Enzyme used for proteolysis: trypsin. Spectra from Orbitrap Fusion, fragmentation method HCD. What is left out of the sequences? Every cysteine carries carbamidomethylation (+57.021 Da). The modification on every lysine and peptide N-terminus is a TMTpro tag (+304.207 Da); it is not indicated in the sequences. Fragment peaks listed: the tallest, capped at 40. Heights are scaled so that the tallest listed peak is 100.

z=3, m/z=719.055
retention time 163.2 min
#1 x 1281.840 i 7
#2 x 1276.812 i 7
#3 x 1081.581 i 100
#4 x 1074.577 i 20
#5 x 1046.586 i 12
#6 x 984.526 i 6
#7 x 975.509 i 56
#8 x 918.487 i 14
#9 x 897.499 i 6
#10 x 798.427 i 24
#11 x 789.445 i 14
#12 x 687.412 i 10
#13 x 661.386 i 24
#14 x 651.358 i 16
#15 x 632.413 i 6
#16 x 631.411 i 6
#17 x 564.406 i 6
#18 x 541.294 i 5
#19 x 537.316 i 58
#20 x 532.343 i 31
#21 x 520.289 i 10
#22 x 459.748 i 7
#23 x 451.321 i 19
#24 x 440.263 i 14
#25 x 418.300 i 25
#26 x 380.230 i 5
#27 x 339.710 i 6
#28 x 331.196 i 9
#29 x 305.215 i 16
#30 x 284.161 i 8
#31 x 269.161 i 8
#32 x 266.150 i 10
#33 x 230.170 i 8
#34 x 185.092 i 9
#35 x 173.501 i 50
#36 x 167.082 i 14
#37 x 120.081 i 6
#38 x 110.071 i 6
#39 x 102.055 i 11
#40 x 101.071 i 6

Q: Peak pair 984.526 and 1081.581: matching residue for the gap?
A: That is a gap of 97.055, so it matches proline (P) (residue mass 97.053).

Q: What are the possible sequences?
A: LNEQEGVPSVFNPPPAR
ID confidence: 0.99

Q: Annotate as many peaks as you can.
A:
440.26,y4
537.32,y5
269.16,y5^2
651.36,y6
798.43,y7
897.50,y8
984.53,y9
1081.58,y10
541.29,y10^2
418.30,b1
532.34,b2
661.39,b3
789.45,b4
918.49,b5
975.51,b6
1074.58,b7
520.29,y5-NH3
1046.59,a7
167.08,internal PS-H2O
185.09,internal PS
266.15,internal PPA
284.16,internal VPS
101.07,imm(Q)
102.06,imm(E)
120.08,imm(F)
305.22,whole tag

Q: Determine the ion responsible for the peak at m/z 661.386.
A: Identity of m/z 661.386: b3 - the first 3 residues (LNE), charge 1+.

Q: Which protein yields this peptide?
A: FAS-associated factor 2 (Faf2, Q3TDN2), residues 51 to 67.

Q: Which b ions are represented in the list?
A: b1, b2, b3, b4, b5, b6 and b7.

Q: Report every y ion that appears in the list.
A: y4, y5, y6, y7, y8, y9 and y10.